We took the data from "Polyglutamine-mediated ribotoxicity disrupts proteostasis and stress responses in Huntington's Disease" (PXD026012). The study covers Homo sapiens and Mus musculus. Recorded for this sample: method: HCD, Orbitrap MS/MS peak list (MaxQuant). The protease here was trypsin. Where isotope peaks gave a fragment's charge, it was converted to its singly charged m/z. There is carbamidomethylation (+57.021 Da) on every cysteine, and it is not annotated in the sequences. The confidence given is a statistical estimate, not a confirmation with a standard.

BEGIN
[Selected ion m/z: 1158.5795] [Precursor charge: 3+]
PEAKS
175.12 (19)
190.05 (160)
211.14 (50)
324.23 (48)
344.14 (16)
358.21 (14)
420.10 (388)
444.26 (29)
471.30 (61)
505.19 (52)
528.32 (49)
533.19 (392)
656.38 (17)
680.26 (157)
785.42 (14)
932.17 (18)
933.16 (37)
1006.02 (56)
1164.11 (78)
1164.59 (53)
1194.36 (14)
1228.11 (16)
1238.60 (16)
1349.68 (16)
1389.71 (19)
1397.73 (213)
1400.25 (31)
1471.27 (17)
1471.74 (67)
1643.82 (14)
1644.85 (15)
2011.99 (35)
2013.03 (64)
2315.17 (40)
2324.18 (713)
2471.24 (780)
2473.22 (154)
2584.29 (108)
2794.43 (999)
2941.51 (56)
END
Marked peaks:
- 2794.43: y25+
- 2471.24: y22+
- 2324.18: y21+
- 533.19: b4+
- 420.10: b3+
- 1397.73: y25++
- 190.05: b1+
- 680.26: b5+
- 2584.29: y23+
- 471.30: LFPL internal
- 1006.02: y18++
- 2941.51: y26+
- 505.19: a4+
- 211.14: PL internal
- 528.32: y4+
- 324.23: PLI internal
- 175.12: y1+
- 656.38: y5+
- 1471.27: y26++
- 344.14: DDL internal
- 785.42: y6+
- 358.21: LFP internal
Sequence: [Acetyl]-M[Oxidation]DDLFPLIFPSEPAQASGPYVEIIEQPKQR [high]
Formula: C158H241N37O49S
Error: -1.7 ppm
Bonds covered: 12 of 29
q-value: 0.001
From protein: Transcription factor p65 (Rela, Q04207)
Measured neutral mass: 3472.717 Da